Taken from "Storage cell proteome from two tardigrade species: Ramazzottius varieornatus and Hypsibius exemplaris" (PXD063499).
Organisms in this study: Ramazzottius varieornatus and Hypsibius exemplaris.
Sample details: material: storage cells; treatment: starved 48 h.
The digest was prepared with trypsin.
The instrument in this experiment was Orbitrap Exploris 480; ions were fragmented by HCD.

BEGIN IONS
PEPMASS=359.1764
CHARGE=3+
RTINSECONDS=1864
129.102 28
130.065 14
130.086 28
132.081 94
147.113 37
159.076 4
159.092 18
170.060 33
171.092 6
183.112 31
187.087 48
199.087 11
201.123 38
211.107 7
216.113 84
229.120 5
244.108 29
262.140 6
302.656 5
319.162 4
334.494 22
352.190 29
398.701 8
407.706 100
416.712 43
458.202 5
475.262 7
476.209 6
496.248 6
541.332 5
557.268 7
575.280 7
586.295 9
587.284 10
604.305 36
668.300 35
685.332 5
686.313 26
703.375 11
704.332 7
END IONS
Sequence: GWEVERGDK
Certainty: confident
Modifications: none; Formula: C46H70N14O16; Theoretical neutral mass: 1074.5094 Da; Precursor error: -1.9 ppm; Backbone bonds with an ion: 7 of 8; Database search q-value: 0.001; From protein: Elongation factor 1-alpha (RvY_12370-1, A0A1D1VJB8); Residues: 213-221; Neutral mass: 1074.507 Da; Order not fixed by the main ion series: G1-W2
Matched peaks:
- y1, 147.113
- y2, 262.140
- y3, 319.162
- y4, 475.262
- y5, 604.305
- y5^2, 302.656
- y6, 703.375
- y6^2, 352.190
- y7^2, 416.712
- b2, 244.108
- y1-H2O, 129.102
- y1-NH3, 130.086
- y5-H2O, 586.295
- y5-NH3, 587.284
- y7-H2O^2, 407.706
- a2, 216.113
- internal-EV-CO, 201.123
- internal-EV-H2O, 211.107
- internal-EV, 229.120
- internal-ERGD, 458.202
- immonium W, 159.092